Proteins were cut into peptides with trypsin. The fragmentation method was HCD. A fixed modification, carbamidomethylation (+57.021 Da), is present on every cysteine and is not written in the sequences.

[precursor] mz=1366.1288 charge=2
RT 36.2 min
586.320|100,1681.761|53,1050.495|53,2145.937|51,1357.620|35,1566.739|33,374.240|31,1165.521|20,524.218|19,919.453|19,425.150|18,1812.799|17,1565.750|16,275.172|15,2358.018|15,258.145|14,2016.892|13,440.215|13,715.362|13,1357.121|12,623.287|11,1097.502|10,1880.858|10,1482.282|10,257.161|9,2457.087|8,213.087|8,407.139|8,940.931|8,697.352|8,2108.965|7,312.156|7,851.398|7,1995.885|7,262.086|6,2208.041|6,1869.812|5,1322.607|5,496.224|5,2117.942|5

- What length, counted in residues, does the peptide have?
  The peptide is 23 residues long.

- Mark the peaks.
  y2 275.172, y3 374.240, y5 586.320, y6 715.362, y8 919.453, y9 1050.495, y10 1165.521, y13 1565.750, y16 1880.858, y16^2 940.931, y17 1995.885, y18 2108.965, y19 2208.041, b2 262.086, b3 425.150, b4 524.218, b5 623.287, b7 851.398, b11 1322.607, b13 1566.739, b14 1681.761, b15 1812.799, b16 1869.812, b17 2016.892, b18 2145.937, b20 2358.018, b21 2457.087, y2-H2O 257.161, y2-NH3 258.145, y6-H2O 697.352, b3-H2O 407.139, a4 496.224, a18 2117.942, precursor-H2O^2 1357.121, precursor-NH3^2 1357.620, int PD 213.087, int PDV 312.156, int PDVQ 440.215

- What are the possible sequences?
  * CTYVVLDEADRMIDMGFEPDVQK	99%

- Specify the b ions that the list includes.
  b2, b3, b4, b5, b7, b11, b13, b14, b15, b16, b17, b18, b20 and b21.

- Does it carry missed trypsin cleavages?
  1, located after R11.

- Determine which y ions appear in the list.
  y2, y3, y5, y6, y8, y9, y10, y13, y16, y17, y18 and y19.

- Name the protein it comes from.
  Probable ATP-dependent RNA helicase DDX23 (DDX23, Q9BUQ8), residues 543 to 565.